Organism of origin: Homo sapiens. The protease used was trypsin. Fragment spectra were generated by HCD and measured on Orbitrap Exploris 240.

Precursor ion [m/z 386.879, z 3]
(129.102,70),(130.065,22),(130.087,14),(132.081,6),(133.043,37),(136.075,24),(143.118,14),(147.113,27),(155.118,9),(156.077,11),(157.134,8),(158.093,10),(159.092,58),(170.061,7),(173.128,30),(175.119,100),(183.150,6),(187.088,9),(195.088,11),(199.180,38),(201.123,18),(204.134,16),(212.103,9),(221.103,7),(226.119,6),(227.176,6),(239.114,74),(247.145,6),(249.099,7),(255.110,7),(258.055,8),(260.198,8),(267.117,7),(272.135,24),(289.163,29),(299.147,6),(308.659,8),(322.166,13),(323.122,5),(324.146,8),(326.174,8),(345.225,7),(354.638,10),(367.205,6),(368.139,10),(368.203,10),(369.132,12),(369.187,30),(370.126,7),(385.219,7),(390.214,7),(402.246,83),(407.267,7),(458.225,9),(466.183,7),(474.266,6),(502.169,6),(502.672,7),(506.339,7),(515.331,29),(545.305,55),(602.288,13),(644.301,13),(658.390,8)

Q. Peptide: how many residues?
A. Peptide length = 9 residues.

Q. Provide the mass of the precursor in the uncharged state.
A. The neutral mass is 1157.615 Da, from (m/z − 1.00728) × 3.

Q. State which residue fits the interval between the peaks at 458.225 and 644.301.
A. Subtraction gives 186.076, which matches the residue mass of tryptophan (W) (186.079).

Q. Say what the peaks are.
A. {"175.119": "y1 +R", "289.163": "y2 +N", "402.246": "y3 +L", "515.331": "y4 +L", "458.225": "b4", "644.301": "b5 +W", "158.093": "y1-NH3", "272.135": "y2-NH3", "385.219": "y3-NH3", "221.103": "b4-NH3 2+", "159.092": "immonium W"}

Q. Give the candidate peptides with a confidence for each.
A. KEEAWLLNR
Reliability: 99%

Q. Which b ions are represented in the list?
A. b4 and b5.

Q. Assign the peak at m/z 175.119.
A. m/z 175.119, ion y1, the last residue (R), charge 1+.